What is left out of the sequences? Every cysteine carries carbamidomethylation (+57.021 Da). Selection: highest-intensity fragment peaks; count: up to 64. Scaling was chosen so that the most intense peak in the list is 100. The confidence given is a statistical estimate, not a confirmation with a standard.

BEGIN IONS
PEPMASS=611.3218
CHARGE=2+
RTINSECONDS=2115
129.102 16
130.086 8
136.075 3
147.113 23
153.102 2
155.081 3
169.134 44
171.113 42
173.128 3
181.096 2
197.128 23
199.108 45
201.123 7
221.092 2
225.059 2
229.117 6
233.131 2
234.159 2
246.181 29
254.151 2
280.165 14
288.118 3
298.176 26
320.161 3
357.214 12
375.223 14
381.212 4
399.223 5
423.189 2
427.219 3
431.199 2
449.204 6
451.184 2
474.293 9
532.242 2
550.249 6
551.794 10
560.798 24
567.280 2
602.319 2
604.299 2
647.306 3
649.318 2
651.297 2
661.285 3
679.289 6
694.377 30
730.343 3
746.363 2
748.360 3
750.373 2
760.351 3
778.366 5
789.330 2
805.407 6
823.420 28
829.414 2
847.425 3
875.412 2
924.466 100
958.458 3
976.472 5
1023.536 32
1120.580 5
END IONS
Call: TPVTEGYVEVK - almost certain
Calculated mass: 1220.6289 Da
Mass error: +0.1 ppm
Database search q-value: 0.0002
Residues the ladder does not order: G6-Y7
Fragment ions:
129.102 y1-H2O
130.086 y1-NH3
136.075 imm(Y)
147.113 y1
169.134 internal-PV-CO
171.113 a2
173.128 internal-VT-CO
181.096 b2-H2O
197.128 internal-PV
199.108 b2
201.123 internal-VT
221.092 internal-GY
229.117 internal-VE
246.181 y2
280.165 b3-H2O
288.118 internal-TEG
298.176 b3
320.161 internal-GYV
357.214 y3-H2O
375.223 y3
381.212 b4-H2O
399.223 b4
427.219 internal-PVTE
449.204 internal-EGYV
451.184 internal-TEGY
474.293 y4
551.794 y10-H2O++
560.798 y10++
567.280 b6-H2O
602.319 precursor-H2O++
647.306 internal-PVTEGY
694.377 y6
730.343 b7-H2O
805.407 y7-H2O
823.420 y7
829.414 b8-H2O
847.425 b8
924.466 y8
958.458 b9-H2O
1023.536 y9
1120.580 y10

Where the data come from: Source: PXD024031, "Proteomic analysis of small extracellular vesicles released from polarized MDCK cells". Sample species: Canis lupus familiaris. Conditions of this sample: strain: MDCK; material: small extracellular vesicles (100,000 g pellet) from conditioned medium; medium: culture medium without fetal bovine serum. The sample was digested using trypsin. Instrument for these spectra: Q Exactive.